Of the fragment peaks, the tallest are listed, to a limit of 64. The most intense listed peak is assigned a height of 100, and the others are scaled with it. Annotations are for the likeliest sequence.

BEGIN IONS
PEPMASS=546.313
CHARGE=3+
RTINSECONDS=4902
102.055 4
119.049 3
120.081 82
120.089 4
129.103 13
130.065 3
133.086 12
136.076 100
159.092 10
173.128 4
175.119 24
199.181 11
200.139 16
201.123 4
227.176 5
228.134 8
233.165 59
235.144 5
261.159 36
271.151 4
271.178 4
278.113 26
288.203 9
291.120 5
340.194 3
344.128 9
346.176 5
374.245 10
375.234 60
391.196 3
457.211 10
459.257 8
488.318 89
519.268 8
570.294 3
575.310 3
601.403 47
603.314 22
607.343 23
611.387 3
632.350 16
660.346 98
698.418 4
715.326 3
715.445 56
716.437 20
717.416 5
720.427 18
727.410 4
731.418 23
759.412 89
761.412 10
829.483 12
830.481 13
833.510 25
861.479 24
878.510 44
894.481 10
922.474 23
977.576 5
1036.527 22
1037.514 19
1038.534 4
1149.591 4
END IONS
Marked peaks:
175.119	y1 +R
288.203	y2 +L
375.234	y3 +S
488.318	y4 +L
601.403	y5 +L
715.445	y6 +N
878.510	y7 +Y
977.576	y8 +V
271.151	b2 +NR
660.346	b5 +FEI
759.412	b6 +V
922.474	b7 +Y
1036.527	b8 +N
575.310	b9++ +L
271.178	y2-NH3
698.418	y6-NH3
861.479	y7-NH3
632.350	a5
731.418	a6
894.481	a7
173.128	internal LS-CO
199.181	internal LL-CO
200.139	internal NL-CO
201.123	internal LS
227.176	internal LL
228.134	internal NL
278.113	internal YN
391.196	internal YNL
102.055	immonium E
120.081	immonium F
136.076	immonium Y
Possible sequences:
* NRFEIVYNLLSLR (99%)
Elemental formula: C75H121N21O20 | Calculated monoisotopic mass: 1635.9097 Da | Bonds covered: 9 of 12 | Protein match: NADH dehydrogenase [ubiquinone] iron-sulfur protein 3, mitochondrial (NDUFS3, O75489) | Position in protein: 124-136 | Taxon: Homo sapiens | Neutral mass: 1635.917 Da | Order taken from the database: N1-R2, F3-I5

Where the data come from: Sample origin: Homo sapiens. The method of fragmentation was HCD.